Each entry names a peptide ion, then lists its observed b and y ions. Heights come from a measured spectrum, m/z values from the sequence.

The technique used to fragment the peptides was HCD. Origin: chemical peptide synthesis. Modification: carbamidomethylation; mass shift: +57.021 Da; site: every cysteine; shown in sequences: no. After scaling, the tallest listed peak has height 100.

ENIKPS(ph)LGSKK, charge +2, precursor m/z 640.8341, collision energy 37
147.11  19 y1
244.09  100 b2
275.21  10 y2
357.18  11 b3
362.24  4 y3
419.26  9 y4
462.75  4 y8^2+
532.35  10 y5
582.32  2 b5
796.40  8 y7
924.49  6 y8
1037.58  5 y9

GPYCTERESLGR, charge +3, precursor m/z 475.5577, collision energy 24
155.08  12 b2
318.14  3 b3
359.20  3 y6^2+
423.73  3 y7^2+
432.26  1 y4
474.25  16 y8^2+
554.26  55 y9^2+
561.30  1 y5
635.80  100 y10^2+
684.32  1 y11^2+

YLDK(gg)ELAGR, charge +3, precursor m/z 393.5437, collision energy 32
175.12  23 y1
208.63  1 y4^2+
232.14  27 y2
273.16  2 y5^2+
277.15  11 b2
303.18  100 y3
392.18  5 b3
394.22  4 y6^2+
416.26  63 y4
451.74  2 y7^2+
545.30  54 y5
763.36  2 b5
787.44  4 y6
902.47  4 y7

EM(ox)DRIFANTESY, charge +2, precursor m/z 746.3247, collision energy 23
182.08  27 y1
269.11  100 y2
277.09  3 b2
398.16  12 y3
440.21  2 b7^2+
497.23  9 b8^2+
499.20  12 y4
547.75  28 b9^2+
612.27  37 b10^2+
613.25  9 y5
655.79  39 b11^2+
661.30  18 b5
684.28  11 y6
808.37  31 b6
831.35  6 y7
879.40  31 b7
993.45  33 b8
1094.49  23 b9
1215.56  2 y10
1223.54  58 b10
1310.57  7 b11

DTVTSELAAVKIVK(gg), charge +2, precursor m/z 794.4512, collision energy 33
217.08  46 b2
261.16  99 y1
316.15  22 b3
360.22  74 y2
417.20  43 b4
473.31  25 y3
601.40  77 y4
633.27  14 b6
700.47  45 y5
746.36  15 b7
771.51  71 y6
817.39  17 b8
842.55  100 y7
888.43  22 b9
955.63  54 y8
987.50  10 b10
1084.67  28 y9
1171.70  54 y10
1228.68  27 b12
1272.75  38 y11
1327.75  13 b13

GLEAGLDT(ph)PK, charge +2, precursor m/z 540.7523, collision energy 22
147.11  4 y1
171.11  63 b2
244.17  6 y2
300.16  46 b3
355.66  8 y6^2+
371.19  22 b4
425.18  10 y3
428.21  6 b5
455.70  25 y8^2+
512.24  18 y9^2+
653.29  16 y5
710.31  92 y6
781.35  100 y7
910.39  80 y8